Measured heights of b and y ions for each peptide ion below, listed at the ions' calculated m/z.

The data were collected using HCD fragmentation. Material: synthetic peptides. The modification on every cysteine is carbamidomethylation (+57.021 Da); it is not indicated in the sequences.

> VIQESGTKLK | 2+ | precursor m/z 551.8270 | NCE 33
	147.113=2600 "y1"
	213.160=2800 "b2"
	260.197=800 "y2"
	341.218=1000 "b3"
	388.292=800 "y3"
	445.751=1600 "y8++"
	470.261=600 "b4"
	502.293=1600 "y9++"
	546.361=900 "y5"
	633.393=4099 "y6"
	762.436=6298 "y7"
	890.494=9999 "y8"
	1003.578=1200 "y9"

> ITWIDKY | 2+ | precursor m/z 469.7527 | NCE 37
	182.081=4299 "y1"
	215.139=3701 "b2"
	310.176=9999 "y2"
	401.218=800 "b3"
	425.203=9501 "y3"
	538.287=5400 "y4"
	724.366=2700 "y5"
	825.414=1500 "y6"

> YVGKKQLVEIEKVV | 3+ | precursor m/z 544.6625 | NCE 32
	118.086=2500 "y1"
	217.155=3437 "y2"
	263.139=6874 "b2"
	294.192=312 "y5++"
	345.250=2812 "y3"
	409.250=625 "b7++"
	458.784=937 "b8++"
	474.292=1875 "y4"
	523.306=1250 "b9++"
	576.350=312 "b5"
	579.848=937 "b10++"
	587.376=1875 "y5"
	592.866=937 "y10++"
	644.369=2500 "b11++"
	685.424=9999 "y12++"
	704.409=937 "b6"
	708.417=2812 "b12++"
	716.419=4062 "y6"
	734.958=1875 "y13++"
	757.951=1562 "b13++"
	815.487=1250 "y7"
	817.493=1250 "b7"
	916.561=625 "b8"
	928.571=312 "y8"
	1045.604=625 "b9"
	1056.630=312 "y9"
	1158.688=625 "b10"
	1287.731=937 "b11"

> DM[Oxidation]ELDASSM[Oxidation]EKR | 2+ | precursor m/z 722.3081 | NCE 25
	175.119=1666 "y1"
	263.070=5000 "b2"
	303.214=3332 "y2"
	392.112=8334 "b3"
	505.196=3332 "b4"
	526.756=833 "y9++"
	591.277=4167 "y10++"
	620.223=4167 "b5"
	664.795=9164 "y11++"
	666.324=2500 "y5"
	691.260=1666 "b6"
	753.356=5000 "y6"
	824.393=7499 "y7"
	939.420=9999 "y8"
	1052.504=4167 "y9"
	1141.402=833 "b10"
	1181.547=3332 "y10"

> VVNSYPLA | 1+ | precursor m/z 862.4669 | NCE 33
	199.144=3601 "b2"
	203.139=900 "y2"
	300.192=9999 "y3"
	313.187=2600 "b3"
	400.219=3200 "b4"
	463.255=1200 "y4"
	563.282=300 "b5"
	660.335=100 "b6"

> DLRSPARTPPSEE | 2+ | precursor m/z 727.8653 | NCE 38
	148.060=500 "y1"
	229.118=600 "b2"
	277.103=200 "y2"
	364.135=200 "y3"
	385.219=1500 "b3"
	398.725=600 "b7++"
	449.249=200 "b8++"
	461.188=1700 "y4"
	472.251=500 "b4"
	492.243=200 "y9++"
	558.241=5600 "y5"
	589.817=200 "b11++"
	613.810=600 "y11++"
	640.341=1100 "b6"
	654.339=600 "b12++"
	659.288=300 "y6"
	670.352=9999 "y12++"
	815.389=200 "y7"
	886.427=300 "y8"
	983.479=1999 "y9"
	1070.511=1899 "y10"

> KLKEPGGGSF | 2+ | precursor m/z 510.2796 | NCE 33
	166.086=8700 "y1"
	242.186=1400 "b2"
	253.118=4099 "y2"
	310.140=300 "y3"
	370.281=800 "b3"
	384.224=400 "b8++"
	424.183=300 "y5"
	427.740=2500 "b9++"
	499.324=2199 "b4"
	521.235=9999 "y6"
	650.278=800 "y7"
	653.398=400 "b6"
	710.420=800 "b7"
	767.441=2600 "b8"
	778.373=3999 "y8"
	854.473=3000 "b9"
	891.457=2900 "y9"

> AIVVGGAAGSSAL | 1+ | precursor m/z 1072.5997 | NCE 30
	185.128=3798 "b2"
	284.197=9999 "b3"
	383.265=2400 "b4"
	440.287=1100 "b5"
	497.308=2199 "b6"
	505.262=1600 "y6"
	568.345=5698 "b7"
	576.299=1000 "y7"
	639.382=3798 "b8"
	690.342=2700 "y9"
	696.404=2400 "b9"
	783.436=1400 "b10"
	789.410=1400 "y10"

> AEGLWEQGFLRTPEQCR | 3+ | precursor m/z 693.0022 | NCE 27
	201.087=1999 "b2"
	258.108=3100 "b3"
	371.193=600 "b4"
	463.208=200 "y3"
	473.730=300 "y7++"
	530.272=400 "y8++"
	557.272=400 "b5"
	603.806=300 "y9++"
	632.317=1800 "y10++"
	686.314=100 "b6"
	689.304=400 "y5"
	696.346=2900 "y11++"
	760.867=5200 "y12++"
	790.351=200 "y6"
	853.907=9999 "y13++"
	910.449=800 "y14++"
	938.960=5297 "y15++"
	1003.481=200 "y16++"

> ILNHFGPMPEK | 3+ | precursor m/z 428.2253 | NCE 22
	147.113=700 "y1"
	227.175=800 "b2"
	301.154=400 "y5++"
	373.208=1600 "y3"
	390.214=400 "b7++"
	403.199=200 "y7++"
	471.729=1200 "y8++"
	504.249=100 "y4"
	528.750=7099 "y9++"
	585.292=9999 "y10++"
	601.301=600 "y5"
	658.323=1300 "y6"
	682.367=400 "b6"
	805.391=900 "y7"
	910.460=100 "b8"
	942.450=300 "y8"

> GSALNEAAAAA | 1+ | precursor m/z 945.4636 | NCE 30
	216.098=3332 "b3"
	329.182=4270 "b4"
	443.225=3230 "b5"
	572.267=5624 "b6"
	643.305=9999 "b7"
	714.342=9477 "b8"
	785.379=5937 "b9"

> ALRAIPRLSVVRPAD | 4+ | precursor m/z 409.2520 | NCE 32
	134.045=1100 "y1"
	171.118=200 "b3++"
	185.128=300 "b2"
	205.082=100 "y2"
	263.179=200 "b5++"
	302.135=1000 "y3"
	341.230=1300 "b3"
	389.756=800 "b7++"
	412.267=1300 "b4"
	444.958=1200 "b12+++"
	446.298=200 "b8++"
	458.236=1800 "y4"
	477.309=700 "b13+++"
	483.960=600 "y13+++"
	489.814=2800 "b9++"
	500.988=700 "b14+++"
	506.799=100 "y9++"
	521.654=1700 "y14+++"
	525.351=3401 "b5"
	539.348=800 "b10++"
	555.325=9999 "y10++"
	557.304=2199 "y5"
	588.882=400 "b11++"
	647.385=100 "y12++"
	656.373=100 "y6"
	743.405=200 "y7"
	856.489=500 "y8"

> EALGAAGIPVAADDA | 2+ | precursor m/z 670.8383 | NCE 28
	201.087=1300 "b2"
	205.082=2199 "y2"
	314.171=100 "b3"
	320.109=1200 "y3"
	371.193=200 "b4"
	391.146=800 "y4"
	442.230=1000 "b5"
	462.183=1899 "y5"
	513.267=1100 "b6"
	561.251=100 "y6"
	570.288=3798 "b7"
	658.304=9999 "y7"
	683.372=3401 "b8"
	771.388=200 "y8"
	780.425=200 "b9"
	828.410=100 "y9"
	879.493=600 "b10"
	950.531=300 "b11"
	1021.568=100 "b12"